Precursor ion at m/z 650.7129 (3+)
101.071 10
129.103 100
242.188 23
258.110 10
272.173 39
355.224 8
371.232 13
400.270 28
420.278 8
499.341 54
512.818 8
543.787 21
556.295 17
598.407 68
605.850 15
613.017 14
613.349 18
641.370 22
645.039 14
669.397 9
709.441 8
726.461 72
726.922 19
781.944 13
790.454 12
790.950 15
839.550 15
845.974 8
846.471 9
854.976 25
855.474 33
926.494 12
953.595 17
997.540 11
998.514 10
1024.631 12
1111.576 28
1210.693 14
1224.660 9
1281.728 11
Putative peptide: unassigned

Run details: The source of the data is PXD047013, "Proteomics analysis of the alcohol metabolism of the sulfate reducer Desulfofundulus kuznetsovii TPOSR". Sample species: Desulfofundulus sp. TPOSR. Sample conditions: strain: TPOSR (DSM 110707); genome: GCF_011393055.1; material: cells; treatment: lactate (20 mM) as electron donor; time: mid-exponential phase. The protease used was trypsin. MS instrument: Orbitrap Exploris 480 | fragmentation: HCD.